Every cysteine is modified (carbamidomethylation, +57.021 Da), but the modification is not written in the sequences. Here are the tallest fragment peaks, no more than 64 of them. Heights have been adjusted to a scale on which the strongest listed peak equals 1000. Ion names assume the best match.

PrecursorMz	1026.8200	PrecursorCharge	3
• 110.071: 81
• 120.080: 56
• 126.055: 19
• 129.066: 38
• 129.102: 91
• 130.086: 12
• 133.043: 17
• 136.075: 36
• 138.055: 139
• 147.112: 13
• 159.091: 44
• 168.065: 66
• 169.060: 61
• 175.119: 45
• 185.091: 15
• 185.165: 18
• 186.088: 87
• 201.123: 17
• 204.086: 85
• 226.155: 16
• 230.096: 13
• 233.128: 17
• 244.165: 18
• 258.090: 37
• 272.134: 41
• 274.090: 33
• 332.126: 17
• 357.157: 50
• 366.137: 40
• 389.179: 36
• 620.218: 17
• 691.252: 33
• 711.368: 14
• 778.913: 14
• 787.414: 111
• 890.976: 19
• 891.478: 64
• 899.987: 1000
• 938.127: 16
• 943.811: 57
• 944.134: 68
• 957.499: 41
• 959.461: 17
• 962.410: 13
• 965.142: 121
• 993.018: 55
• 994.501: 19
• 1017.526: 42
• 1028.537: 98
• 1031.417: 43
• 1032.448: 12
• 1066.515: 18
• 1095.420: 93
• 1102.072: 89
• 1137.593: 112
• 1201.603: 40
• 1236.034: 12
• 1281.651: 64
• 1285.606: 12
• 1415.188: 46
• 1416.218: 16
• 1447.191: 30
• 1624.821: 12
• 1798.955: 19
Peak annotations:
| m/z | ion |
|---|---|
| 175.119 | y1 |
| 787.414 | y12²⁺ |
| 1798.955 | y14 |
| 899.987 | y14²⁺ |
| 957.499 | y15²⁺ |
| 993.018 | y16²⁺ |
| 1028.537 | y17²⁺ |
| 1102.072 | y18²⁺ |
| 1137.593 | y19²⁺ |
| 1447.191 | y24²⁺ |
| 186.088 | b2 |
| 890.976 | y14-H2O²⁺ |
| 891.478 | y14-NH3²⁺ |
| 1415.188 | y24-CH4SO²⁺ |
| 169.060 | b2-NH3 |
| 185.091 | internal PS |
| 226.155 | internal PK |
| 332.126 | internal PSM(ox) |
| 620.218 | internal PSM(ox)CQ |
| 691.252 | internal PSM(ox)CQA |
| 120.080 | imm(F) |
| 133.043 | imm(C(cam)) |
| 136.075 | imm(Y) |
| 159.091 | imm(W) |
Peptide: GQPSM(ox)CQAFAADPKPYWNQALQELRR
Reliability: fairly confident
Alternatives: none
Modified residues: oxidation on M5 | Formula: C134H204N40O40S2 | Calculated mass: 3077.4600 Da | Precursor mass error: -7.1 ppm | Matched intensity: 58% | Backbone bonds with an ion: 9 of 25 | Species: Homo sapiens | Measured neutral mass: 3077.438 Da | Order not fixed by the main ion series: G1-Q2, P3-Q7, P13-K14, P15-R25

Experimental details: The specimen is from Homo sapiens. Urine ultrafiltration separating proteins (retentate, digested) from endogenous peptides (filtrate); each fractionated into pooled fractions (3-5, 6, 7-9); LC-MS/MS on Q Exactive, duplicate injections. Sample conditions: material: urine; clinical group: healthy; extract: protein fraction (ultrafiltration retentate, digested); fraction: fraction 7-9; method: LC-MS/MS, Q Exactive. Spectra were acquired by HCD fragmentation.